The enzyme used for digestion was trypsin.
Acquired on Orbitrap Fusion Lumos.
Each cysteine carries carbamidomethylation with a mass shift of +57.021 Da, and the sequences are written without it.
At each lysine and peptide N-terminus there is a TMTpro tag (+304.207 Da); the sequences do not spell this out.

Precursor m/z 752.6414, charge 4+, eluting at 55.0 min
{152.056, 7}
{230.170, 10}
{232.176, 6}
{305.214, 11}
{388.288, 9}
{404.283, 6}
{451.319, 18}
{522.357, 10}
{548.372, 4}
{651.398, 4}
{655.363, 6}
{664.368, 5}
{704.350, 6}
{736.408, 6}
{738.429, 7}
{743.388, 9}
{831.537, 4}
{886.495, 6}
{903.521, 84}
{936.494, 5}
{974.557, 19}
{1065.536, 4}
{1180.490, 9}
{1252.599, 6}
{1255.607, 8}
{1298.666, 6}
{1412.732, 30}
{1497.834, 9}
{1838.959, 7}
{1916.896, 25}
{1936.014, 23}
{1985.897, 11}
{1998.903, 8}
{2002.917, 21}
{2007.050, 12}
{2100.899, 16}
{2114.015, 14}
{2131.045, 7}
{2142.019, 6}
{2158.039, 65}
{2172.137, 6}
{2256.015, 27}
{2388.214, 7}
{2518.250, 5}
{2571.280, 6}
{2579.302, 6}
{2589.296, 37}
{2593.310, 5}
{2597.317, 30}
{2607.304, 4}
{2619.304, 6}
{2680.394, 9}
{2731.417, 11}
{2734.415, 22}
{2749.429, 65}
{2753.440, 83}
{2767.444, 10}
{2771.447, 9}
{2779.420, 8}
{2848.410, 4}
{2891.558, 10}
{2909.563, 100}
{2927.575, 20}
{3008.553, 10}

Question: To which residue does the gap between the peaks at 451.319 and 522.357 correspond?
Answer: The two peaks differ by 71.038; this matches alanine (A), residue mass 71.037.

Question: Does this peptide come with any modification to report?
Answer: Yes, list phosphorylation on S13.

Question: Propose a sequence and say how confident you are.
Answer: {"VVREDAPPEDKES(ph)ESEAK": "high"}

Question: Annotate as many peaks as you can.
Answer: 305.214 cleaved tag | 404.283 b1 | 451.319 y1 | 522.357 y2 | 651.398 y3 | 738.429 y4 | 886.495 b5-NH3 | 903.521 b5 | 936.494 y6-H3PO4 | 974.557 b6 | 1065.536 y7-H3PO4 | 1412.732 b10 | 1497.834 y8-H3PO4 | 1838.959 y11-H3PO4 | 1936.014 y12-H3PO4 | 2007.050 y13-H3PO4 | 2172.137 b14-H3PO4 | 2388.214 b16-H3PO4

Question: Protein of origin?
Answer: Phosphatidate cytidylyltransferase 2 (Cds2, Q99L43), residues 8 to 25.

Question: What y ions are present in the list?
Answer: y1, y2, y3 and y4.

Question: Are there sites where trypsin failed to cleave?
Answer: The number of missed sites is 2: after R3 and K11.

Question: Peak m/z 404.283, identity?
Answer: The m/z 404.283 peak is b1, meaning the first residue (V), charge 1+.